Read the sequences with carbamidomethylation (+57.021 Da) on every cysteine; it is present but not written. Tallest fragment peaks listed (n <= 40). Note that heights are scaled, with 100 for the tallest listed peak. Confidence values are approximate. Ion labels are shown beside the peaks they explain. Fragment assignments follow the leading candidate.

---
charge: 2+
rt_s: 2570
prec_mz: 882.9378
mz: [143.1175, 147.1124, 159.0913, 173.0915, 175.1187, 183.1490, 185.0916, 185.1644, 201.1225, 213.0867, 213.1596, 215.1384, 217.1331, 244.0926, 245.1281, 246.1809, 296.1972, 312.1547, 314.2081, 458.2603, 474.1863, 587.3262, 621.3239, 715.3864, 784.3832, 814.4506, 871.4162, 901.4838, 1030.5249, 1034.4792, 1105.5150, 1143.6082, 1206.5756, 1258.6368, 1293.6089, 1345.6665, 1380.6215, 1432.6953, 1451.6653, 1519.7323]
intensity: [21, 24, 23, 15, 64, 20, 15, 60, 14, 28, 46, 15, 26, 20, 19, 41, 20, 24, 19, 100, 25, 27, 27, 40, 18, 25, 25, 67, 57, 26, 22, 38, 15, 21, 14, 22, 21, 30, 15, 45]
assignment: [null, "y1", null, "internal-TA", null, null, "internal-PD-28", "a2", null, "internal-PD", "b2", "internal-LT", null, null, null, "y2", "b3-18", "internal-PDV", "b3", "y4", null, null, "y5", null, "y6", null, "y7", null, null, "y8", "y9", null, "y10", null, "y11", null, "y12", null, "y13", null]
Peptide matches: {"VLTASSTAYSYYPDVK": 0.99}
PTMs: none
Calculated mass: 1763.8618 Da
Matched intensity: 49%
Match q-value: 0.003
Neutral mass: 1763.861 Da
Termini: one end was not made by the enzyme
Stretches of unproven order: V1-L2, P13-D14

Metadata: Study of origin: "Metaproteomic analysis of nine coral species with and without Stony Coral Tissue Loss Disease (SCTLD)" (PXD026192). Sample details: organism: Meandrina meandrites; material: coral nubbin (tissue with skeleton). Enzymatic digestion was performed using trypsin. The spectra were recorded on Orbitrap Fusion Lumos.